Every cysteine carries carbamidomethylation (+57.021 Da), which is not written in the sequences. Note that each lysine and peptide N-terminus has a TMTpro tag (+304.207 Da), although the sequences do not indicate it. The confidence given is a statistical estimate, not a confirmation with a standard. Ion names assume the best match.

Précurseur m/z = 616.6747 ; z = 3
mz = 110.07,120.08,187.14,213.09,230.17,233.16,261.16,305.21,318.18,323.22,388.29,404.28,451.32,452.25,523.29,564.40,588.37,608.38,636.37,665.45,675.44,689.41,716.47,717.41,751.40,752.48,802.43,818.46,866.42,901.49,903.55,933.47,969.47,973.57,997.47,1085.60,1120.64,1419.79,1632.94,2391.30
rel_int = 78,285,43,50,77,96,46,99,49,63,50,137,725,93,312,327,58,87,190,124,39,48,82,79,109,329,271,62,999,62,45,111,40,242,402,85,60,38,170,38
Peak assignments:
305.21: tag ion
451.32: y1
452.25: b1
523.29: b2
564.40: y2
608.38: a3
636.37: b3
665.45: y3
751.40: b4
752.48: y4
802.43: b5-CH4SO
866.42: b5
933.47: b6-CH4SO
969.47: a6
997.47: b6
Candidate: M[+15.9949]ALDDMVSTLK (99%)
Theoretical neutral mass: 1847.0030 Da; Precursor error: -0.4 ppm; Share of listed intensity explained: 67%; Bond coverage: 10 of 10; From protein: T-complex protein 1 subunit gamma (Cct3, Q6P502); Position in protein: 128-138; Taxon: Rattus norvegicus; Precursor neutral mass: 1847.002 Da

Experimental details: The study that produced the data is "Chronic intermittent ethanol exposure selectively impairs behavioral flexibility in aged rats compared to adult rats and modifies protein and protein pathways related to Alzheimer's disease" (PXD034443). The sample comes from Rattus norvegicus. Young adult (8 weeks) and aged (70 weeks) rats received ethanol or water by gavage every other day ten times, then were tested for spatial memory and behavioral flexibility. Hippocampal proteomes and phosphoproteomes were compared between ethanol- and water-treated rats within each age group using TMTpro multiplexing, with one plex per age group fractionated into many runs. Recorded for this sample: material: hippocampus; time: young adult (8 weeks old at start); tmt mix: ethanol gavage and water gavage rats; fraction: 8. The peptides result from digestion with trypsin. The instrument used was Q Exactive HF.